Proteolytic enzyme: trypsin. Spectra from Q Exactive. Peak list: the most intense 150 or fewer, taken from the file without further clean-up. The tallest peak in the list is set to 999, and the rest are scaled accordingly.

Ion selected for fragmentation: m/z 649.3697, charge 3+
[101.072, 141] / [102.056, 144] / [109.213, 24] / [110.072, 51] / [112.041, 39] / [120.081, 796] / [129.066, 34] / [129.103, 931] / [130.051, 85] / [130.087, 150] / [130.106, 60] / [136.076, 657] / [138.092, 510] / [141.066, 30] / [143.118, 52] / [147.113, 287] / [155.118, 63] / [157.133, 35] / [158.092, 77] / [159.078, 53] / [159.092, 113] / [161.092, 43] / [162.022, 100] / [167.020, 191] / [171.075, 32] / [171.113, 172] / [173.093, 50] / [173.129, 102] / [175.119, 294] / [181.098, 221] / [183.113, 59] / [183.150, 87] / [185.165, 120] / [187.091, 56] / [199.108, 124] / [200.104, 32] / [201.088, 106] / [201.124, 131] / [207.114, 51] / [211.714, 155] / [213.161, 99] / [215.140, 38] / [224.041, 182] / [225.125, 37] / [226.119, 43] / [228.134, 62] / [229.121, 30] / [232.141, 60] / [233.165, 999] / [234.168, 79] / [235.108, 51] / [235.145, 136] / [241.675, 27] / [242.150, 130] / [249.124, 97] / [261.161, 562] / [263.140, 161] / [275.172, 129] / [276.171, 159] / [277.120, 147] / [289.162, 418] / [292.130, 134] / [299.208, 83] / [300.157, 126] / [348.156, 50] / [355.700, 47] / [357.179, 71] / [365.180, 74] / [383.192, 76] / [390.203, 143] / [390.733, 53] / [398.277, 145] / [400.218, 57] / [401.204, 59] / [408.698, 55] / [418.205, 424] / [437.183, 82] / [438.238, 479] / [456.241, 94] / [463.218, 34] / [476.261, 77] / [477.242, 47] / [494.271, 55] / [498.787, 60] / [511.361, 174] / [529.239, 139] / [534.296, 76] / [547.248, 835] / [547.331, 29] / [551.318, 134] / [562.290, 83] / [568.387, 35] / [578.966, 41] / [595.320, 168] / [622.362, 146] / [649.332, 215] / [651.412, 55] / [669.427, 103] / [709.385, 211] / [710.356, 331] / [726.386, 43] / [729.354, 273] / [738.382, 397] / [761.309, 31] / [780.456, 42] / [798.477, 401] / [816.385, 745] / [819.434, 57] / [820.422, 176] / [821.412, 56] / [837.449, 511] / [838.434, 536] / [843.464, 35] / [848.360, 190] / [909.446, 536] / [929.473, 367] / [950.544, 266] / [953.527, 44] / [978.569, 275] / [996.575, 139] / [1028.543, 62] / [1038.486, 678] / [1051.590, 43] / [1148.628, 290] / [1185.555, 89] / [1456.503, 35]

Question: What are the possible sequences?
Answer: KAVVLGTEPTIQSAIYQK, probability 0.99

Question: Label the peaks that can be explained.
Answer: [(101.072, "Imm-Q"), (102.056, "Imm-E"), (129.103, "y1-H2O"), (130.087, "y1-NH3"), (130.106, "y1-H2O iso1"), (136.076, "Imm-Y"), (138.092, "y2++"), (147.113, "y1"), (183.113, "b2-NH3"), (275.172, "y2"), (299.208, "b3"), (390.733, "b8-H2O++"), (398.277, "b4"), (400.218, "IQSA internal"), (401.204, "LGTE internal"), (438.238, "y3"), (498.787, "b10++"), (511.361, "b5"), (534.296, "y4-NH3"), (551.318, "y4"), (568.387, "b6"), (622.362, "y5"), (651.412, "b7-H2O"), (669.427, "b7"), (709.385, "y6"), (780.456, "b8-H2O"), (798.477, "b8"), (819.434, "y7-H2O"), (820.422, "y7-NH3"), (837.449, "y7"), (950.544, "y8"), (978.569, "b10-H2O"), (996.575, "b10"), (1051.590, "y9"), (1148.628, "y10")]

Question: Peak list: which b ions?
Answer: b3, b4, b5, b6, b7, b8 and b10.

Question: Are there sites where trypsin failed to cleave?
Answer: 1 (after K1).

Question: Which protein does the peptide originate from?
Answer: Broad specificity amino-acid racemase RacX (racX, P32960), residues 117 to 134.

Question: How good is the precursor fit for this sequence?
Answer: -0.6 ppm, based on a calculated m/z of 649.3701.